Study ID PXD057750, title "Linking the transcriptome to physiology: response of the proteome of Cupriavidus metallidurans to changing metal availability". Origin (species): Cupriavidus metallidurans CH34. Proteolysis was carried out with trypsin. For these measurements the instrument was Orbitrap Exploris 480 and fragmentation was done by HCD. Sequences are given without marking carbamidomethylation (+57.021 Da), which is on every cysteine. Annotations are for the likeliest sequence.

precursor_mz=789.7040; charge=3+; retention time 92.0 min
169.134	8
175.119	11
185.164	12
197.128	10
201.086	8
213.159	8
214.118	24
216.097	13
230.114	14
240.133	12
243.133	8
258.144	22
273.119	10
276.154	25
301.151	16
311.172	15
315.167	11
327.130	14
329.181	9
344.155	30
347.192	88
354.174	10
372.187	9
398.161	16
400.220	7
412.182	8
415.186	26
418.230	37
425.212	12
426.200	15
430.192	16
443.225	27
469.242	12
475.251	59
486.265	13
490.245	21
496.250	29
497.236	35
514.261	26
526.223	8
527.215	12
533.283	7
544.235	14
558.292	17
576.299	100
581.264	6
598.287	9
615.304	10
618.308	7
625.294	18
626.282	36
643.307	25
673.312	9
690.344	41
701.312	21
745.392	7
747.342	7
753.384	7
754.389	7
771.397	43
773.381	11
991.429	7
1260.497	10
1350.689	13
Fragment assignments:
175.119,y1
490.245,y4
618.308,y5
747.342,y6
991.429,y8
1260.497,y11
213.159,b2
430.192,y7-NH3++
185.164,a2
Candidate peptides:
1. LVVGMPVNPEAGPDDEEQPSMR (probable)
Modified residues: none
Mass error: +0.8 ppm
Intensity explained: 8%
Bond coverage: 7 of 21
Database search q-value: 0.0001
Source protein: Putative pre-16S rRNA nuclease (Rmet_2742, Q1LJR1)
Protein positions: 71-92
Neutral mass: 2366.090 Da
Residues whose order the peaks leave open: L1-V2, V3-A11, G12-D14, D15-E16, P19-M21